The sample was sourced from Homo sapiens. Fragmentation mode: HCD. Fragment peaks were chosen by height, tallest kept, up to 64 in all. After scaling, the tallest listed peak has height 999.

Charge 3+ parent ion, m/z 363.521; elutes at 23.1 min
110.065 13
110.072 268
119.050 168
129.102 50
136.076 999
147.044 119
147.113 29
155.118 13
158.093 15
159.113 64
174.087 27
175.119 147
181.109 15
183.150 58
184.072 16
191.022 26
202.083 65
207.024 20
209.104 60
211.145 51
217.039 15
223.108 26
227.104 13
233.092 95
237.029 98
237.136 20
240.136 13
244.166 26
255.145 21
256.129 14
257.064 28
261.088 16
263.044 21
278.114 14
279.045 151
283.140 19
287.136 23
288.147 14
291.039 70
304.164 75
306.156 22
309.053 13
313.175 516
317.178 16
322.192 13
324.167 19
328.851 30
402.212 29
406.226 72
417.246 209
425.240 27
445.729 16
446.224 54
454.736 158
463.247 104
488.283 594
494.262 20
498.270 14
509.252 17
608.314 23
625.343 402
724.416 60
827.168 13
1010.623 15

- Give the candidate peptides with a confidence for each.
  1. YNSVHAIER: secure

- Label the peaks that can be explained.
  110.072 [Imm-H]; 136.076 [Imm-Y]; 158.093 [y1-17]; 174.087 [internal-NS-28]; 175.119 [y1]; 181.109 [internal-HA-28]; 184.072 [internal-NS-18]; 202.083 [internal-NS]; 209.104 [internal-HA]; 237.136 [internal-VH]; 261.088 [b2-17]; 278.114 [b2]; 287.136 [y2-17]; 304.164 [y2]; 306.156 [internal-SVH-18]; 313.175 [y5^2]; 324.167 [internal-SVH]; 406.226 [y7^2]; 417.246 [y3]; 454.736 [y8-17^2]; 463.247 [y8^2]; 488.283 [y4]; 608.314 [y5-17]; 625.343 [y5]; 724.416 [y6]

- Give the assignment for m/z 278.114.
  The peak at m/z 278.114 is b2: the first 2 residues (YN), charge 1+.